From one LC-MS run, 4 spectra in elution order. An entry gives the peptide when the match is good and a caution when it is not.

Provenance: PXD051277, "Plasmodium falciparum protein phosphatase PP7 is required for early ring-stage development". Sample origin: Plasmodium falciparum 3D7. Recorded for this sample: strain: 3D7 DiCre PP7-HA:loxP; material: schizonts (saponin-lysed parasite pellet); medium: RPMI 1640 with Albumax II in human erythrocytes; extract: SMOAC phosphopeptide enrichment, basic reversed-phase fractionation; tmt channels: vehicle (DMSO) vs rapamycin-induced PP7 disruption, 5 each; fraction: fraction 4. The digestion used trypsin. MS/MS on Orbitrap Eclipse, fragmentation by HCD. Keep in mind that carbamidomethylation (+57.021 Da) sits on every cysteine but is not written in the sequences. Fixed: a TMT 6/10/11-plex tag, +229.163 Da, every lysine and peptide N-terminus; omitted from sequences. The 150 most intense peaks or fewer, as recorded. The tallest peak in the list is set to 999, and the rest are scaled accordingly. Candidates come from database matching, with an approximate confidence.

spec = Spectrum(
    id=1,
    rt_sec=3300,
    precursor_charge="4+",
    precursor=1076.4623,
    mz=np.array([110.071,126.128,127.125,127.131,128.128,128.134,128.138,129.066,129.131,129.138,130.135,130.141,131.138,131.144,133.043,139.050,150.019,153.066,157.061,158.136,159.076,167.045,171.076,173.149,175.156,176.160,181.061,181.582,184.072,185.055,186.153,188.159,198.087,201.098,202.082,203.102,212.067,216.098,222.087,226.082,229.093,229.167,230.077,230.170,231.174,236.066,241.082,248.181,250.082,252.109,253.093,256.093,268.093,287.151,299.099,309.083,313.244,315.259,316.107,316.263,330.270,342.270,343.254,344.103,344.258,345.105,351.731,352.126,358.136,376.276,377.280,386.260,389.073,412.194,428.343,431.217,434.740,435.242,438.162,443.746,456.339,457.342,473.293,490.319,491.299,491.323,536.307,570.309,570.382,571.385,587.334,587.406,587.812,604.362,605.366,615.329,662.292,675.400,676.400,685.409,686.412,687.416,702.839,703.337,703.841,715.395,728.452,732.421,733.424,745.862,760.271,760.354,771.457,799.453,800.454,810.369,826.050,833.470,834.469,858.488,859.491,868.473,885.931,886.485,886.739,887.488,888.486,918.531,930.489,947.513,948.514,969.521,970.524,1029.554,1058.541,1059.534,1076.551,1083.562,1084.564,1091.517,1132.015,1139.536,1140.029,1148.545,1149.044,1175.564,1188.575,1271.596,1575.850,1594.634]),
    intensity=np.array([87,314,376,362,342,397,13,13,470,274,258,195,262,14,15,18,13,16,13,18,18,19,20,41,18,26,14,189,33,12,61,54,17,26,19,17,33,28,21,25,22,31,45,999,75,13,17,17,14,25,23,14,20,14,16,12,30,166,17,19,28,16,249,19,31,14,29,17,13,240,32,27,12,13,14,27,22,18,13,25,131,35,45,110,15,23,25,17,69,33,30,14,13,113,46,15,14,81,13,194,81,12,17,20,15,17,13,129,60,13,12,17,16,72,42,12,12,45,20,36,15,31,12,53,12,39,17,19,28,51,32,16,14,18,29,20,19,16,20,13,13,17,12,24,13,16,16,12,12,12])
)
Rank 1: IINDNSM(ox)NSSNNHFREGSNVNS(ph)CT(ph)EENTGANNK [very low, 10%]; alternatively IINDNSM(ox)NSSNNHFREGS(ph)NVNS(ph)CTEENTGANNK [very low, 10%]; alternatively IINDNSM(ox)NS(ph)SNNHFREGS(ph)NVNSCTEENTGANNK [very low, 10%]; alternatively IINDNSM(ox)NSS(ph)NNHFREGS(ph)NVNSCTEENTGANNK [very low, 10%]
Observed mass: 4301.820 Da
Peak assignments for the leading candidate: imm. H = 110.07 | reporter ion = 126.13 | reporter ion = 127.13 | reporter ion = 127.13 | reporter ion = 128.13 | reporter ion = 128.13 | reporter ion = 128.14 | internal GA = 129.07 | reporter ion = 129.13 | reporter ion = 129.14 | reporter ion = 130.14 | reporter ion = 130.14 | reporter ion = 131.14 | reporter ion = 131.14 | imm. C(cam) = 133.04 | internal TG = 159.08 | internal NS-H2O = 184.07 | internal NT-H2O = 198.09 | internal NN-CO = 201.10 | internal NS = 202.08 | internal NT = 216.10 | internal NN = 229.09 | internal ND = 230.08 | tag ion = 230.17 | tag ion isotope = 231.17 | internal NH = 252.11 | a1+ = 315.26 | a1+ isotope = 316.26 | b1+ = 343.25 | b1+ isotope = 344.26 | y1+ = 376.28 | y1+ isotope = 377.28 | a2+ = 428.34 | b2+ = 456.34 | b2+ isotope = 457.34 | y2-NH3+ = 473.29 | y2+ = 490.32 | y2+ isotope = 491.32 | b3+ = 570.38 | b3+ isotope = 571.39 | y3-NH3+ = 587.33 | y3+ = 604.36 | y3+ isotope = 605.37 | y4+ = 675.40 | y4+ isotope = 676.40 | b4+ = 685.41 | b4+ isotope = 686.41 | b4+ 2nd isotope = 687.42 | y5-NH3+ = 715.40 | y5+ = 732.42 | y5+ isotope = 733.42 | a5+ = 771.46 | b5+ = 799.45 | b5+ isotope = 800.45 | b20+++ = 826.05 | y6+ = 833.47 | y6+ isotope = 834.47 | a6+ = 858.49 | a6+ isotope = 859.49 | b6-H2O+ = 868.47 | b6+ = 886.49 | b6+ isotope = 887.49 | b6+ 2nd isotope = 888.49 | y7-NH3+ = 930.49 | y7+ = 947.51 | y7+ isotope = 948.51 | b7-CH4SO+ = 969.52 | b7-CH4SO+ isotope = 970.52 | y8-H2O+ = 1058.54 | b8-CH4SO+ = 1083.56 | b8-CH4SO+ isotope = 1084.56 | b18++ = 1132.02 | y9-NH3+ = 1188.58

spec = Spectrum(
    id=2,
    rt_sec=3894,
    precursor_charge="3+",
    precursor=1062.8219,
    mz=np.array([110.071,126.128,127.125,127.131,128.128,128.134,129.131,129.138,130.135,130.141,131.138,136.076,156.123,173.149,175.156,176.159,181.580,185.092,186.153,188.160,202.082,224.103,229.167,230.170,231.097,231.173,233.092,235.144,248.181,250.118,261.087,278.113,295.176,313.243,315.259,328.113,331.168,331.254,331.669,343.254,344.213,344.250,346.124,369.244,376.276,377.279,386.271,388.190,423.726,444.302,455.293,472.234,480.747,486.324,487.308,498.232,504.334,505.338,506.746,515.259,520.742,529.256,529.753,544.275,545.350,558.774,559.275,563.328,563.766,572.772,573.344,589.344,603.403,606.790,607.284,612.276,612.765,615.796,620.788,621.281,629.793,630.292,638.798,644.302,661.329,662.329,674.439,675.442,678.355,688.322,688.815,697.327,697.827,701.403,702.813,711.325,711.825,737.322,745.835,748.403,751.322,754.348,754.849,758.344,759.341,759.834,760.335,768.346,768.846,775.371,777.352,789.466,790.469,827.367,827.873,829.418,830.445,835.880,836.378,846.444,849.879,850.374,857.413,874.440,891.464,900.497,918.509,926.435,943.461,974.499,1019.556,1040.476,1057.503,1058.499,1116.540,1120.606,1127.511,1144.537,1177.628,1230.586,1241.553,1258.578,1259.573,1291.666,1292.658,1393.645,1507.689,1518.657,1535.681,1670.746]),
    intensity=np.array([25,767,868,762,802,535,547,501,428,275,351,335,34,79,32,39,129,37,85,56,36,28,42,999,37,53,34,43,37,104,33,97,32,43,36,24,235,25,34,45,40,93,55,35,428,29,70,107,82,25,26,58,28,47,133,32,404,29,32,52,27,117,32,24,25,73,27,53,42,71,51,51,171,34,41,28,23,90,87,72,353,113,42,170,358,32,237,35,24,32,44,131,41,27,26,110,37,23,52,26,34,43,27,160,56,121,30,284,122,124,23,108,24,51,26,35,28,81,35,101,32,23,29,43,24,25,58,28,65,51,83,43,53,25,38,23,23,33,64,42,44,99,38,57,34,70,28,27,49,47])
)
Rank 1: RCDNVS(ph)NSNYNYVNGTTEDAVQK [very high, 99%]
Bonds covered: 14 of 22 | Observed mass: 3185.444 Da
Peak assignments: reporter ion = 126.13 | reporter ion = 127.13 | reporter ion = 127.13 | reporter ion = 128.13 | reporter ion = 128.13 | reporter ion = 129.13 | reporter ion = 129.14 | reporter ion = 130.14 | reporter ion = 130.14 | reporter ion = 131.14 | imm. Y = 136.08 | internal NS = 202.08 | tag ion = 230.17 | internal TE = 231.10 | tag ion isotope = 231.17 | internal NY-CO = 250.12 | internal NY = 278.11 | internal TED-H2O = 328.11 | b3++ = 331.17 | b3++ isotope = 331.67 | internal TED = 346.12 | y1+ = 376.28 | y1+ isotope = 377.28 | b1+ = 386.27 | b4++ = 388.19 | b6-H3PO4++ = 472.23 | y2-H2O+ = 486.32 | y2-NH3+ = 487.31 | y2+ = 504.33 | y2+ isotope = 505.34 | b7-H3PO4++ = 529.26 | b7-H3PO4++ isotope = 529.75 | b8-H3PO4++ = 572.77 | y3+ = 603.40 | b9-H3PO4++ = 629.79 | b9-H3PO4++ isotope = 630.29 | b3-NH3+ = 644.30 | b3+ = 661.33 | b3+ isotope = 662.33 | y4+ = 674.44 | y4+ isotope = 675.44 | b10-H3PO4++ = 711.33 | b10-H3PO4++ isotope = 711.83 | b4-NH3+ = 758.34 | b4-NH3+ isotope = 759.34 | b11-H3PO4++ = 768.35 | b11-H3PO4++ isotope = 768.85 | b4+ = 775.37 | y5+ = 789.47 | y5+ isotope = 790.47 | a5+ = 846.44 | b12-H3PO4++ = 849.88 | b12-H3PO4++ isotope = 850.37 | b5-NH3+ = 857.41 | b5+ = 874.44 | y6-H2O+ = 900.50 | y6+ = 918.51 | b6-H3PO4+ = 943.46 | y7+ = 1019.56 | b7-H3PO4+ = 1057.50 | b7-H3PO4+ isotope = 1058.50 | y8+ = 1120.61 | b8-H3PO4+ = 1144.54 | y9+ = 1177.63 | b9-H3PO4+ = 1258.58 | b9-H3PO4+ isotope = 1259.57 | y10+ = 1291.67 | b11-H3PO4+ = 1535.68

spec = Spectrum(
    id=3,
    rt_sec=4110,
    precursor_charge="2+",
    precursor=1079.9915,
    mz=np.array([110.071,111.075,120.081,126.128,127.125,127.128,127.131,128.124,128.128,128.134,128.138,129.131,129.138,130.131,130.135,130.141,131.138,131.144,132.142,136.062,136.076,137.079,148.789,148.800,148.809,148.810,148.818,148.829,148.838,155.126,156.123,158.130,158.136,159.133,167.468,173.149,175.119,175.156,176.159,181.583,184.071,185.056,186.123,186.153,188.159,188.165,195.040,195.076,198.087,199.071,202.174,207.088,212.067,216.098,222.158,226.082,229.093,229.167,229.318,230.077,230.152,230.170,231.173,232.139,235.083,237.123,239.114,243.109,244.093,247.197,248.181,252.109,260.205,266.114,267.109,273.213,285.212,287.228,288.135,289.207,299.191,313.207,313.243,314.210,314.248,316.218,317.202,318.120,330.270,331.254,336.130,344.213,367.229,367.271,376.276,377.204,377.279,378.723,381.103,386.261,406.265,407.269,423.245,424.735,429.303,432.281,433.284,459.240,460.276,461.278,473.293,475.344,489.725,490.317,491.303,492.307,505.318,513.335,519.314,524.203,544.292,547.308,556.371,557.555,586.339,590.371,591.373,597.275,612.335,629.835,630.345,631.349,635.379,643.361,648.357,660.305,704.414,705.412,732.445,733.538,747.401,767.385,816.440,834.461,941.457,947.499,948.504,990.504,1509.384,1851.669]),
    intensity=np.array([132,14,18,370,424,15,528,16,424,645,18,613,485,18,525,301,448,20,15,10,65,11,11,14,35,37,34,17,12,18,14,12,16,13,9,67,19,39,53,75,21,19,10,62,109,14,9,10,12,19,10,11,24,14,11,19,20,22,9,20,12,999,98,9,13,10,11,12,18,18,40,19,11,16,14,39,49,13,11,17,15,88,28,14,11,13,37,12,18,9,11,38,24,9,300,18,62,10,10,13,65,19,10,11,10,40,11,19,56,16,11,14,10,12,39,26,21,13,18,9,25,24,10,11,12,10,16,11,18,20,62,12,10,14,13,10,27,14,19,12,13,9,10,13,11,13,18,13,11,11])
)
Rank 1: M(ox)FSTY(ph)EQNENVDK [moderate, 65%]; alternatively M(ox)FS(ph)TYEQNENVDK [very low, 15%]; alternatively M(ox)FST(ph)YEQNENVDK [very low, 10%]
Observed mass: 2157.968 Da
Peak assignments for the leading candidate: imm. F = 120.08 | reporter ion = 126.13 | reporter ion = 127.13 | reporter ion = 127.13 | reporter ion = 127.13 | reporter ion = 128.12 | reporter ion = 128.13 | reporter ion = 128.13 | reporter ion = 128.14 | reporter ion = 129.13 | reporter ion = 129.14 | reporter ion = 130.13 | reporter ion = 130.14 | reporter ion = 130.14 | reporter ion = 131.14 | reporter ion = 131.14 | reporter ion isotope = 132.14 | imm. Y = 136.08 | imm. Y isotope = 137.08 | tag ion = 230.17 | tag ion isotope = 231.17 | y1+ = 376.28 | b1+ = 377.20 | y1+ isotope = 377.28 | b2-CH4SO+ = 460.28 | b2-CH4SO+ isotope = 461.28 | y2-H2O+ = 473.29 | y2+ = 491.30 | y2+ isotope = 492.31 | b3-CH4SO+ = 547.31 | y3+ = 590.37 | b4-CH4SO+ = 648.36 | y4+ = 704.41 | y4+ isotope = 705.41 | y6+ = 947.50

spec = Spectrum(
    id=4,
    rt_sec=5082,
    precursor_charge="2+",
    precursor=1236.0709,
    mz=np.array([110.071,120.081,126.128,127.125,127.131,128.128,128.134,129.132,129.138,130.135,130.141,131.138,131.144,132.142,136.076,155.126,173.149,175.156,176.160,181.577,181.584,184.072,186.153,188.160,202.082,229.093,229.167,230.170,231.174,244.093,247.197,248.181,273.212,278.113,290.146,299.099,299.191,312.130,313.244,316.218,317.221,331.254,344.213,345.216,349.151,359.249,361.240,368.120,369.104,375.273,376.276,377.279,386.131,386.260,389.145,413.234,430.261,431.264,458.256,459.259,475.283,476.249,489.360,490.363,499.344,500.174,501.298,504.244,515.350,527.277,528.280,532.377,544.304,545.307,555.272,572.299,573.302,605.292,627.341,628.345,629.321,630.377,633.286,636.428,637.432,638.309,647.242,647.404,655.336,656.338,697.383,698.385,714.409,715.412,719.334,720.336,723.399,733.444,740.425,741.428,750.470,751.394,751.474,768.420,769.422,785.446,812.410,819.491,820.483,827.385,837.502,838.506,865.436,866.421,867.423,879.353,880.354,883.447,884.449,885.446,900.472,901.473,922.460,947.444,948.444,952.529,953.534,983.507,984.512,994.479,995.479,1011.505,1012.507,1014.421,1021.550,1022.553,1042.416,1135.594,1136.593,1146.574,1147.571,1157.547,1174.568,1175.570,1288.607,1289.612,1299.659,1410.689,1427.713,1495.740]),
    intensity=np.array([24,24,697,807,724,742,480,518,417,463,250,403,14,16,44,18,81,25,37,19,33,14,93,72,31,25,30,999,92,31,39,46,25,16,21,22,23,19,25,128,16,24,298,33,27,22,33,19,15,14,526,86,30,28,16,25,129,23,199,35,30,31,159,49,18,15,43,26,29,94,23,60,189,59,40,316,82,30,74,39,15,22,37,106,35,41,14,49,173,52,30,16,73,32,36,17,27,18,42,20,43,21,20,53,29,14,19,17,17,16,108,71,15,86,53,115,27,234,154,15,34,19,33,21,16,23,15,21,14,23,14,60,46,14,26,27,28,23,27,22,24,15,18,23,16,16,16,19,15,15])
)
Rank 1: NNNM(ox)IDQYNS(ph)DSNFIK [high, 95%]; alternatively NNNM(ox)IDQY(ph)NSDSNFIK [very low, 5%]
Bonds covered: 11 of 15 | Observed mass: 2470.127 Da
Peak assignments for the leading candidate: imm. F = 120.08 | reporter ion = 126.13 | reporter ion = 127.13 | reporter ion = 127.13 | reporter ion = 128.13 | reporter ion = 128.13 | reporter ion = 129.13 | reporter ion = 129.14 | reporter ion = 130.14 | reporter ion = 130.14 | reporter ion = 131.14 | reporter ion = 131.14 | reporter ion isotope = 132.14 | imm. Y = 136.08 | tag ion = 230.17 | tag ion isotope = 231.17 | a1+ = 316.22 | a1+ isotope = 317.22 | b1+ = 344.21 | b1+ isotope = 345.22 | internal SNF = 349.15 | y1-NH3+ = 359.25 | y1+ = 376.28 | y1+ isotope = 377.28 | a2+ = 430.26 | a2+ isotope = 431.26 | b2+ = 458.26 | b2+ isotope = 459.26 | y2+ = 489.36 | y2+ isotope = 490.36 | a3+ = 544.30 | a3+ isotope = 545.31 | b3-NH3+ = 555.27 | b3+ = 572.30 | b3+ isotope = 573.30 | y3+ = 636.43 | y3+ isotope = 637.43 | b4-CH4SO+ = 655.34 | b4-CH4SO+ isotope = 656.34 | b4+ = 719.33 | b4+ isotope = 720.34 | y4-NH3+ = 733.44 | y4+ = 750.47 | y4+ isotope = 751.47 | b5-CH4SO+ = 768.42 | b5-CH4SO+ isotope = 769.42 | y5-H2O+ = 819.49 | y5-NH3+ = 820.48 | y5+ = 837.50 | y5+ isotope = 838.51 | b6-CH4SO+ = 883.45 | b6-CH4SO+ isotope = 884.45 | b6-CH4SO+ 2nd isotope = 885.45 | b6+ = 947.44 | b6+ isotope = 948.44 | y6+ = 952.53 | y6+ isotope = 953.53 | b7-CH4SO+ = 1011.51 | b7-CH4SO+ isotope = 1012.51 | y7-H3PO4+ = 1021.55 | y7-H3PO4+ isotope = 1022.55 | y8-H3PO4+ = 1135.59 | y8-H3PO4+ isotope = 1136.59 | b8-CH4SO+ = 1174.57 | b8-CH4SO+ isotope = 1175.57 | b9-CH4SO+ = 1288.61 | b9-CH4SO+ isotope = 1289.61